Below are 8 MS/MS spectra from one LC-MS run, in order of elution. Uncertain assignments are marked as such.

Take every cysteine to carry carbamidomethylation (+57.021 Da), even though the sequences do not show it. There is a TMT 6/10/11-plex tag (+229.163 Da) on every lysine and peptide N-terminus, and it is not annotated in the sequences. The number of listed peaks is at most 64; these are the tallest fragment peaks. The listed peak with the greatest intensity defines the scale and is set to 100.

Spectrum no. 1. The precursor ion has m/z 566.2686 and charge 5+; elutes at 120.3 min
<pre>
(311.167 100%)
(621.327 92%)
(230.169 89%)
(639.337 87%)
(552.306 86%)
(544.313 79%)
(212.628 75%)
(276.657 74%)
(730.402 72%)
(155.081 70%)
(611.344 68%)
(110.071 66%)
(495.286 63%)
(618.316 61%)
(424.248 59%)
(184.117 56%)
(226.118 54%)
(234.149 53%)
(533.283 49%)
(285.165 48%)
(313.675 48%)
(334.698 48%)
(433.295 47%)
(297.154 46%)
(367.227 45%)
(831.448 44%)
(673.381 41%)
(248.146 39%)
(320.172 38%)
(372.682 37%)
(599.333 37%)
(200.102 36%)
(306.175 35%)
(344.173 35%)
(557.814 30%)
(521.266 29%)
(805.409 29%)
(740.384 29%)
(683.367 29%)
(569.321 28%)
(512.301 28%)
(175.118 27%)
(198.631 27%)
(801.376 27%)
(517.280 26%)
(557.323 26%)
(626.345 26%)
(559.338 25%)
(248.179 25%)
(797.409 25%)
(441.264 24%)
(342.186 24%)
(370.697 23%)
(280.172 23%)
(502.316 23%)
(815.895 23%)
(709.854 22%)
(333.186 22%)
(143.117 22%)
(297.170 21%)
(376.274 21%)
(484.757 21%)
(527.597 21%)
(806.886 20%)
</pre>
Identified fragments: {"376.274": "y1", "433.295": "y2", "367.227": "b1", "184.117": "b1(2+)", "424.248": "b2", "212.628": "b2(2+)", "495.286": "b3", "248.146": "b3(2+)", "552.306": "b4", "276.657": "b4(2+)", "639.337": "b5", "320.172": "b5(2+)", "502.316": "y3-H3PO4", "559.338": "y4-H3PO4", "280.172": "y4-H3PO4(2+)", "673.381": "y6-H3PO4", "730.402": "y7-H3PO4", "831.448": "y8-H3PO4", "484.757": "y9-H3PO4(2+)", "709.854": "y13-H3PO4(2+)", "621.327": "b5-H2O", "311.167": "b5-H2O(2+)", "611.344": "a5", "155.081": "int PG", "200.102": "int GAA", "226.118": "int PGA", "297.154": "int PGAA", "110.071": "immonium H", "230.169": "whole tag"}
Candidates, best first:
#1 HGAGSPGAAVEM(ox)GHQQHTGGGGS(ph)GK with an M+1 precursor (fairly confident)
From protein: ABC transporter domain-containing protein (CHLRE_14g618400v5, A0A2K3CXR7)
Protein positions: 651-675

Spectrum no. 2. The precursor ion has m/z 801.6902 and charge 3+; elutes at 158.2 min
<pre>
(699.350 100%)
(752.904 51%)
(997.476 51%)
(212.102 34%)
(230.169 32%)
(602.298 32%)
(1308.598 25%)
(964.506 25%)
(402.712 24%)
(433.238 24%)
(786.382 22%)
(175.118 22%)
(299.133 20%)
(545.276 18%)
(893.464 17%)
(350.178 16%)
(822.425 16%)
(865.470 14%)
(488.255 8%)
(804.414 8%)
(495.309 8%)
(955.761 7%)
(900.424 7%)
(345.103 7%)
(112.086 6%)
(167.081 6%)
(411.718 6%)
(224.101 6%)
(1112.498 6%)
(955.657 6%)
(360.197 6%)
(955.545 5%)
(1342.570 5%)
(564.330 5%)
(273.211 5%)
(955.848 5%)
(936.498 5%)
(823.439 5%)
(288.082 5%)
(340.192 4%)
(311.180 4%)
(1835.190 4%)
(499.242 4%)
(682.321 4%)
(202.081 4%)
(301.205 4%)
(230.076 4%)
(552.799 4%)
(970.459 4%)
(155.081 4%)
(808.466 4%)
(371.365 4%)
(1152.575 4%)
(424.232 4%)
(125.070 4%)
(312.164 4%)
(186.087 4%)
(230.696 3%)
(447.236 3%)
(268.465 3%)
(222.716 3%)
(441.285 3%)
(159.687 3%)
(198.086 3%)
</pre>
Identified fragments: {"175.118": "y1", "360.197": "y4", "488.255": "y6", "545.276": "y7", "602.298": "y8", "699.350": "y9", "350.178": "y9(2+)", "786.382": "y10", "900.424": "y11", "997.476": "y12", "499.242": "y12(2+)", "1112.498": "y13", "495.309": "b3", "682.321": "y9-NH3", "564.330": "b4-H3PO4", "822.425": "b8-H3PO4", "893.464": "b9-H3PO4", "964.506": "b10-H3PO4", "1308.598": "b14-H3PO4", "155.081": "int PG", "186.087": "int AGG", "202.081": "int NS", "212.102": "int PN", "230.076": "int GGD", "288.082": "int GDD", "299.133": "int PNS", "345.103": "int GGDD", "112.086": "immonium R-NH3", "230.169": "whole tag"}
Candidates, best first:
#1 PPAS(ph)GGGSAAGGDDPNSPGGGAGGAR (fairly confident)
#2 PPASGGGS(ph)AAGGDDPNSPGGGAGGAR (doubtful)
The doubt is over which residue is modified.
From protein: Uncharacterized protein (CHLRE_15g639100v5, A0A2K3CWR1)
Protein positions: 300-325

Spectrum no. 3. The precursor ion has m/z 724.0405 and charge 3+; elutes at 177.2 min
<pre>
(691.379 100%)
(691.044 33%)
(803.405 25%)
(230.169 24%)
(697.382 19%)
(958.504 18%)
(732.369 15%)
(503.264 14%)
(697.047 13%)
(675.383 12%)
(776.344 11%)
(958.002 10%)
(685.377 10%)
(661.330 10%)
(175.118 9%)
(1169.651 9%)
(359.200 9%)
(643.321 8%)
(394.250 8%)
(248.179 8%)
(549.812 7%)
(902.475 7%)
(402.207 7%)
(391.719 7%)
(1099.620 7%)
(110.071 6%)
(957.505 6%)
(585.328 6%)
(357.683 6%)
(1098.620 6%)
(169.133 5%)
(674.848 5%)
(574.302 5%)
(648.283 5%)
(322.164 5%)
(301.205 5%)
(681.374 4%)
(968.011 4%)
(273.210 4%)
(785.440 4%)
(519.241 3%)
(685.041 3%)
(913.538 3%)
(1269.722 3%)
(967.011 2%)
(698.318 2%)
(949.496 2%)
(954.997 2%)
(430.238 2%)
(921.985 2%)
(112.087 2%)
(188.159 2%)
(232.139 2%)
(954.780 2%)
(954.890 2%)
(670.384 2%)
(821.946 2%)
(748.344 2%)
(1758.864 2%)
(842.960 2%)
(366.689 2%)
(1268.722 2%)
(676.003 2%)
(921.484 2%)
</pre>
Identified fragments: {"175.118": "y1", "359.200": "y3", "430.238": "y4", "394.250": "y5(2+)", "301.205": "b1", "503.264": "b3", "574.302": "b4", "661.330": "b5", "732.369": "b6", "803.405": "b7", "902.475": "b8", "913.538": "y7-H3PO4", "1098.620": "y10-H3PO4", "549.812": "y10-H3PO4(2+)", "1169.651": "y11-H3PO4", "585.328": "y11-H3PO4(2+)", "1268.722": "y12-H3PO4", "674.848": "y12-H2O(2+)", "670.384": "y13-H3PO4(2+)", "643.321": "b5-H2O", "273.210": "a1", "691.044": "parent-H3PO4(3+)", "112.087": "immonium R-NH3", "230.169": "whole tag", "691.379": "parent-H3PO4(3+) isotope", "1099.620": "y10-H3PO4 isotope", "1269.722": "y12-H3PO4 isotope"}
Candidates, best first:
#1 ASDASAAVAGGAGS(ph)KAPSR with an M+1 precursor (confident)
From protein: Uncharacterized protein (CHLRE_15g639100v5, A0A2K3CWR1)
Protein positions: 770-788

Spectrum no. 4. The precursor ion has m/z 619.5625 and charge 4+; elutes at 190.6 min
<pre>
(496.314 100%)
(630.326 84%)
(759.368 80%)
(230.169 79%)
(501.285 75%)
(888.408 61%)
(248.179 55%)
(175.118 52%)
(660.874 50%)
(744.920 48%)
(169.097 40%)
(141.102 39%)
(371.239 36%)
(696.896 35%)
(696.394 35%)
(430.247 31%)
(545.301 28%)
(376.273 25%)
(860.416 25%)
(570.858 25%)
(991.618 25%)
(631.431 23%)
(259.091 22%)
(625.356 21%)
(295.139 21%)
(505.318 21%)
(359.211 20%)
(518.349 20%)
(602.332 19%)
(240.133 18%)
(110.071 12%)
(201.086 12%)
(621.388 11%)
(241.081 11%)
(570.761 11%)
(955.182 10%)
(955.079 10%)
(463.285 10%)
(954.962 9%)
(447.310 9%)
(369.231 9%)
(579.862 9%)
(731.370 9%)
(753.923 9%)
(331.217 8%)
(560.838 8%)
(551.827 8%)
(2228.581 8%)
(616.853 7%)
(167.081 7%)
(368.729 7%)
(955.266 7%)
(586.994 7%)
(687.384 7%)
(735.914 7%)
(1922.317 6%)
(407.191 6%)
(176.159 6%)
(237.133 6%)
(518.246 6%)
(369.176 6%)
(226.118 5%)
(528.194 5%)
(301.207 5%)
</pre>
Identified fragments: {"175.118": "y1", "371.239": "y3", "545.301": "y7(2+)", "359.211": "b1", "430.247": "b2", "501.285": "b3", "630.326": "b4", "759.368": "b5", "888.408": "b6", "991.618": "y7-H3PO4", "496.314": "y7-H3PO4(2+)", "560.838": "y8-H3PO4(2+)", "625.356": "y9-H3PO4(2+)", "660.874": "y10-H3PO4(2+)", "696.394": "y11-H3PO4(2+)", "744.920": "y12-H3PO4(2+)", "331.217": "a1", "602.332": "a4", "731.370": "a5", "860.416": "a6", "141.102": "int PA-CO", "169.097": "int PA", "201.086": "int AE", "240.133": "int PAA", "241.081": "int EE-H2O", "259.091": "int EE", "369.176": "int EPAA", "230.169": "whole tag", "696.896": "y11-H3PO4(2+) isotope"}
Candidates, best first:
#1 EAAEEEPAAEEPPKS(ph)PVR with an M+1 precursor (confident)
From protein: Uncharacterized protein (CHLRE_09g387912v5, A0A2K3DDV8)
Protein positions: 1385-1402

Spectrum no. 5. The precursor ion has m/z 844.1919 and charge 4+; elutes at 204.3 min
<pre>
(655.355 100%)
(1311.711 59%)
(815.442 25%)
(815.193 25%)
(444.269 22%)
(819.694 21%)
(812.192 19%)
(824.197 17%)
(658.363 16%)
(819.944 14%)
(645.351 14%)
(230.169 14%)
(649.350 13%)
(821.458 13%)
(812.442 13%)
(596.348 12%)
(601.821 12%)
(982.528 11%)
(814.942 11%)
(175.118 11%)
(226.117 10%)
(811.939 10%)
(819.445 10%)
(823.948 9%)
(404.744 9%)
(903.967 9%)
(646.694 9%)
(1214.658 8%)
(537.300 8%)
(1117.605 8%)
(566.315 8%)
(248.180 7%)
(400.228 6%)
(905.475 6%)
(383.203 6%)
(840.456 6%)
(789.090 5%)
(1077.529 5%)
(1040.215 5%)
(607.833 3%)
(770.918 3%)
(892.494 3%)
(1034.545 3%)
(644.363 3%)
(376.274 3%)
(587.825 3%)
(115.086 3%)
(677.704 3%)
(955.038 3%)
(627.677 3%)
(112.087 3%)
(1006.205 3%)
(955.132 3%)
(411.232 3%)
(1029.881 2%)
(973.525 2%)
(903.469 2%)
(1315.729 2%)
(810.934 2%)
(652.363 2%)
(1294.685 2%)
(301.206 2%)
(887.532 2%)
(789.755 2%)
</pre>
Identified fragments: {"175.118": "y1", "400.228": "y3", "596.348": "y5", "821.458": "y7", "411.232": "y7(2+)", "892.494": "y8", "1117.605": "y10", "1214.658": "y11", "607.833": "y11(2+)", "1311.711": "y12", "301.206": "b1", "887.532": "b5", "444.269": "b5(2+)", "537.300": "b7(2+)", "601.821": "b8(2+)", "1315.729": "b9", "658.363": "b9(2+)", "770.918": "b11(2+)", "566.315": "b12(3+)", "627.677": "b14(3+)", "383.203": "y3-NH3", "1294.685": "y12-NH3", "840.456": "b12-NH3(2+)", "982.528": "b15-H3PO4(2+)", "819.445": "parent-H3PO4(4+)", "112.087": "immonium R-NH3", "230.169": "whole tag", "819.694": "parent-H3PO4(4+) isotope", "819.944": "parent-H3PO4(4+) 2nd isotope"}
Candidates, best first:
#1 AGGKDGEELPQRPST(ph)PPPQAPQPVPQR with an M+1 precursor (leaning)
#2 AGGKDGEELPQRPS(ph)TPPPQAPQPVPQR with an M+1 precursor (doubtful)
The doubt is over which residue is modified.
From protein: Nephrocystin 3-like N-terminal domain-containing protein (CHLRE_03g159350v5, A0A2K3DW96)
Protein positions: 911-937

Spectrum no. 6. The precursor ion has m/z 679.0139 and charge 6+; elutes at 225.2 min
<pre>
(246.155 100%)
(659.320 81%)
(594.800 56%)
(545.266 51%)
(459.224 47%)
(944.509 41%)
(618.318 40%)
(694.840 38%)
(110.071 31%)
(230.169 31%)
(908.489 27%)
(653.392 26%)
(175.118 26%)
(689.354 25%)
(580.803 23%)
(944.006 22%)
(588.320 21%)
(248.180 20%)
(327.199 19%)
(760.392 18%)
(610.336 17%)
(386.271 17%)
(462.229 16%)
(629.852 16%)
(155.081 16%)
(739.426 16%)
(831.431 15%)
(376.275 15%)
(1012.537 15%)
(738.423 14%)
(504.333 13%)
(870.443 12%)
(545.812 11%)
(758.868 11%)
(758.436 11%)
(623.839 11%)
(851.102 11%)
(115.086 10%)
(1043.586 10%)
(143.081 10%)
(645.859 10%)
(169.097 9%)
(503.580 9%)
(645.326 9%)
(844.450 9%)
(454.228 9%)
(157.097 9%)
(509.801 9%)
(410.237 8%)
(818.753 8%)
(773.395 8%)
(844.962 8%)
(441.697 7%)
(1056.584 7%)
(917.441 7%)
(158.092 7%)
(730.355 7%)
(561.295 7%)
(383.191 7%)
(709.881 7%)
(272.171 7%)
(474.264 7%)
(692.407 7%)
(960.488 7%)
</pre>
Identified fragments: {"175.118": "y1", "246.155": "y2", "462.229": "y4", "561.295": "y5", "618.318": "y6", "689.354": "y7", "760.392": "y8", "831.431": "y9", "944.509": "y10", "1043.586": "y11", "758.436": "y13(2+)", "908.489": "y17(2+)", "944.006": "y18(2+)", "1012.537": "y19(2+)", "818.753": "y24(3+)", "851.102": "y25(3+)", "960.488": "y29(3+)", "386.271": "b1", "545.266": "b8(2+)", "594.800": "b9(2+)", "659.320": "b10(2+)", "694.840": "b11(2+)", "730.355": "b12(2+)", "758.868": "b13(2+)", "158.092": "y1-NH3", "653.392": "b4-H3PO4", "327.199": "b4-H3PO4(2+)", "917.441": "b6-H2O", "459.224": "b6-H2O(2+)", "545.812": "b9-H3PO4(2+)", "610.336": "b10-H3PO4(2+)", "709.881": "b13-H3PO4(2+)", "115.086": "int AA-CO", "143.081": "int AA", "155.081": "int PG", "157.097": "int GV", "383.191": "int PGVE", "454.228": "int PGVEA", "588.320": "int DKD", "110.071": "immonium H", "230.169": "whole tag"}
Candidates, best first:
#1 RPTS(ph)PSPGVEAAGPSGASQHAGAGDKDVLAAAGVTDAR with an M+2 precursor (fairly confident)
#2 RPT(ph)SPSPGVEAAGPSGASQHAGAGDKDVLAAAGVTDAR with an M+2 precursor (doubtful)
The doubt is over which residue is modified.
From protein: Ion transport domain-containing protein (CHLRE_10g444850v5, A0A2K3DAR0)
Protein positions: 324-361

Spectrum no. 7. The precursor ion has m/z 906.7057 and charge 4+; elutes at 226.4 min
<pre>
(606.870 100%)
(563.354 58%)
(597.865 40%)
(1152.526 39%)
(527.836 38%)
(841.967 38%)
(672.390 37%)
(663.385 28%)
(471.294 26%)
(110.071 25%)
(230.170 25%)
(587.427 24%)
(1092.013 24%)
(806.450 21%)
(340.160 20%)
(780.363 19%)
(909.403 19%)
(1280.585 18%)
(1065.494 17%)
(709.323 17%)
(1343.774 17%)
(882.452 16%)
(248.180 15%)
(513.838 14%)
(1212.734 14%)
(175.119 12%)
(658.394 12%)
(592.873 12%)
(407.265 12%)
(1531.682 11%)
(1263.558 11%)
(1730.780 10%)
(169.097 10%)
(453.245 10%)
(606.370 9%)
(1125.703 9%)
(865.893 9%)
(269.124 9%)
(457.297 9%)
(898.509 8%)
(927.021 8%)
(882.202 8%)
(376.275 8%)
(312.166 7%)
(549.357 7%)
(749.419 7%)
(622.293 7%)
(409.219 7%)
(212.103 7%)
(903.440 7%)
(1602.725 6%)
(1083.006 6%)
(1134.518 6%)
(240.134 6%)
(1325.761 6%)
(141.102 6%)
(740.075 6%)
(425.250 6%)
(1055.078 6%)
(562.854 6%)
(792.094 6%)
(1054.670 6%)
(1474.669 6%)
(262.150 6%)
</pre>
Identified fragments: {"175.119": "y1", "262.150": "y2", "409.219": "y3", "587.427": "b1", "407.265": "b3(2+)", "471.294": "b4(2+)", "1054.670": "b5", "527.836": "b5(2+)", "1125.703": "b6", "563.354": "b6(2+)", "1212.734": "b7", "606.870": "b7(2+)", "1343.774": "b8", "672.390": "b8(2+)", "806.450": "b12(2+)", "841.967": "b13(2+)", "898.509": "b14(2+)", "927.021": "b15(2+)", "1055.078": "b19(2+)", "792.094": "b21(3+)", "622.293": "y6-H3PO4", "709.323": "y7-H3PO4", "780.363": "y8-H3PO4", "909.403": "y9-H3PO4", "1065.494": "y11-H3PO4", "1152.526": "y12-H3PO4", "1280.585": "y13-H3PO4", "1474.669": "y15-H3PO4", "1531.682": "y16-H3PO4", "1602.725": "y17-H3PO4", "1730.780": "y19-H3PO4", "865.893": "y19-H3PO4(2+)", "1092.013": "y25-H3PO4(2+)", "597.865": "b7-H2O(2+)", "1325.761": "b8-H2O", "663.385": "b8-H2O(2+)", "882.202": "parent-H3PO4(4+)", "212.103": "int PGG", "269.124": "int PGGG", "340.160": "int PGGGA", "453.245": "int PGGGAI", "110.071": "immonium H", "230.170": "whole tag", "882.452": "parent-H3PO4(4+) isotope"}
Candidates, best first:
#1 KPEQLASMPGGGAIGAAGGHQSGVEASSGS(ph)FSR (tentative)
#2 KPEQLASMPGGGAIGAAGGHQSGVEASS(ph)GSFSR (doubtful)
#3 KPEQLASMPGGGAIGAAGGHQSGVEAS(ph)SGSFSR (doubtful)
The doubt is over which residue is modified.

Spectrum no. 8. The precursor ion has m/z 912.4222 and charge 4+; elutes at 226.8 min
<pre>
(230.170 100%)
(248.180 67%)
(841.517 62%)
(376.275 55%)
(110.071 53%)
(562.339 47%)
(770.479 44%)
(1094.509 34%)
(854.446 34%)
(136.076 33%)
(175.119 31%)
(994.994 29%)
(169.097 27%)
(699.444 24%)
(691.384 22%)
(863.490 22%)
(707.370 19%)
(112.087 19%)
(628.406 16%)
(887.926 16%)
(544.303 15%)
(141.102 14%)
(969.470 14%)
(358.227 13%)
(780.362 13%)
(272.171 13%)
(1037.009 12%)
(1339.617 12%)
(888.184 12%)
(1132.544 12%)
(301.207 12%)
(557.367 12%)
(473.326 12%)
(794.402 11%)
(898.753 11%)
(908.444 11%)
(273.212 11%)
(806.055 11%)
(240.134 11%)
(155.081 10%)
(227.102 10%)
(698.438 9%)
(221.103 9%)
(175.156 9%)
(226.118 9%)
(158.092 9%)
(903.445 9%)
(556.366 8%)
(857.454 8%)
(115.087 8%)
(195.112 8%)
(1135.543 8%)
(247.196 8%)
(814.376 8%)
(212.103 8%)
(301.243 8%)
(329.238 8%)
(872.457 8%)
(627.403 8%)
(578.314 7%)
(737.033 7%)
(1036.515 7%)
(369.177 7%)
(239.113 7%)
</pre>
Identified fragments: {"376.275": "y1", "562.339": "y3", "691.384": "y4", "854.446": "y5", "969.470": "y6", "1132.544": "y7", "994.994": "y13(2+)", "301.207": "b1", "358.227": "b2", "544.303": "b3", "707.370": "b4", "794.402": "b5", "908.444": "b6", "1094.509": "b8", "1339.617": "b11", "1036.515": "y14-H3PO4(2+)", "780.362": "b13-H3PO4(2+)", "273.212": "a1", "857.454": "int PKSEAD", "110.071": "immonium H", "136.076": "immonium Y", "230.170": "whole tag", "1037.009": "y14-H3PO4(2+) isotope"}
Candidates, best first:
#1 AGWYSNADSGTHT(ph)PKSEADYDYEGEK with an M+1 precursor (fairly confident)
From protein: Dynein axonemal intermediate chain 4 (BOP5, Q5XPS1)
Protein positions: 129-154

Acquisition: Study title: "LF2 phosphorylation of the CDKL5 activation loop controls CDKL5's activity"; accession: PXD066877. The sample originates from Chlamydomonas reinhardtii. The study asks how the kinase CDKL5 (LF5) is activated by LF2 and how its loss changes cilia in Chlamydomonas. Purified flagella from wild type and lf5 mutant cells, along with CDKL5 mutant and rescued strains, were compared by TMT-labelled proteomics and phosphoproteomics. Each run holds a TMT mix of several strains. Sample conditions: method: TMT 6-plex, Q Exactive Plus. Protein cleavage by trypsin. The technique used to fragment the peptides was HCD.